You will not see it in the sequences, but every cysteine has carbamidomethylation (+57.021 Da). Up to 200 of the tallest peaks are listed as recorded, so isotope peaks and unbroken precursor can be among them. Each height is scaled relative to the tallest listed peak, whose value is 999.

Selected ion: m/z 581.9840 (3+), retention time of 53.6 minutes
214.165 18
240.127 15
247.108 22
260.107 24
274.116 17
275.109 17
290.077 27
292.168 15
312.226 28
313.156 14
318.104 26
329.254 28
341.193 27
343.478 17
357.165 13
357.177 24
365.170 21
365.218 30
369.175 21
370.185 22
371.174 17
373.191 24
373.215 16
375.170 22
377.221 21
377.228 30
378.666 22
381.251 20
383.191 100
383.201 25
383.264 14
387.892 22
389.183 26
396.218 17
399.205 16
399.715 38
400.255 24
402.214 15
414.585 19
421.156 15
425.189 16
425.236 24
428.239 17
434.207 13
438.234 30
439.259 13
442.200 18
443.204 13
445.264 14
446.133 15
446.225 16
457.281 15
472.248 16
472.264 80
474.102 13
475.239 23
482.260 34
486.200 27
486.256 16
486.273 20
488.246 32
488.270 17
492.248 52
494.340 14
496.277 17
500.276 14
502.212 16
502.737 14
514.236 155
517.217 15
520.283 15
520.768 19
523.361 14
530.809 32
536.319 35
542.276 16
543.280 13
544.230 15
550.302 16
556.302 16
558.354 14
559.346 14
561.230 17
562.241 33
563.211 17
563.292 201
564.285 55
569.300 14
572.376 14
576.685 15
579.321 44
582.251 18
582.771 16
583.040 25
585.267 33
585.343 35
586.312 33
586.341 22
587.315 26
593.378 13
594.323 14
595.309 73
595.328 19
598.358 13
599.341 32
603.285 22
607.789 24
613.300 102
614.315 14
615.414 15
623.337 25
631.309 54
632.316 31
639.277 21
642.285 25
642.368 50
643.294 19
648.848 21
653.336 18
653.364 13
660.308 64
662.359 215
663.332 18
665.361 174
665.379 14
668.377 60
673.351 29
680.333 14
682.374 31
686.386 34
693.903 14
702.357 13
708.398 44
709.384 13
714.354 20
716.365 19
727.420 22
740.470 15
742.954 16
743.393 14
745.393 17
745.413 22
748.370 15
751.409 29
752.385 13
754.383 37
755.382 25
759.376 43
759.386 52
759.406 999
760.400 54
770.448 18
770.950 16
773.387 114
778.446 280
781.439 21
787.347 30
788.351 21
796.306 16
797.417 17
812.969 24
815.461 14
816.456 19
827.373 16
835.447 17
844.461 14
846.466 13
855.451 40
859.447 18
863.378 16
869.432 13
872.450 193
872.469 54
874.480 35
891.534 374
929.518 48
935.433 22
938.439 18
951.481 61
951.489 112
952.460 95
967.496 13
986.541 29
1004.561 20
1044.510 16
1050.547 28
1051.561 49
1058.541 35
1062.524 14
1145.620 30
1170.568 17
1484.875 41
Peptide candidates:
- VIVCITEGIPVADMVK (0.99)
PTMs: only the fixed ones | Calculated mass: 1742.9311 Da | Precursor mass error: -0.5 ppm | Share of listed intensity explained: 36% | Source protein: Succinate--CoA ligase [ADP-forming] subunit alpha (sucD, A0A3M7LBH3) | Protein positions: 92-107 | Organism: Chryseobacterium nematophagum | Measured neutral mass: 1742.930 Da | Residues the ladder does not order: V1-V3, M14-K16
Marked peaks: 312.226 (b3), 373.191 (IVC internal), 375.170 (CIT internal), 377.221 (y3), 381.251 (IPVA internal), 383.191 (PVAD internal), 428.239 (y8-NH3++), 472.264 (b4), 486.273 (IVCI internal), 492.248 (y4), 514.236 (PVADM internal), 520.768 (y10-H2O++), 563.292 (y5), 585.343 (b5), 586.341 (b5 M+1), 613.300 (PVADMV internal), 662.359 (y6), 668.377 (b6-H2O), 686.386 (b6), 759.406 (y7), 797.417 (b7-H2O), 844.461 (a8), 855.451 (y8-NH3), 872.450 (b8), 872.469 (p++), 929.518 (y9), 1058.541 (y10)
Probably co-isolated: CILLEVVYR, charge 2, m/z 582.82; its peaks: 536.319 (y4), 665.361 (y5), 778.446 (y6), 891.534 (y7)

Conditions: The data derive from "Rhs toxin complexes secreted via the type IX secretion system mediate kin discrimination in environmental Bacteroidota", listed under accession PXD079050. Origin (species): Chryseobacterium nematophagum. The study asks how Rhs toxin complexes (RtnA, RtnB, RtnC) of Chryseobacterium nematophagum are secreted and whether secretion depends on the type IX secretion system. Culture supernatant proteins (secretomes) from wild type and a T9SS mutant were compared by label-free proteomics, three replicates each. Conditions of this sample: material: culture supernatant (secreted proteins); time: overnight culture; extract: TCA precipitation. The proteins were cleaved with trypsin. What were the spectra measured on? timsTOF HT.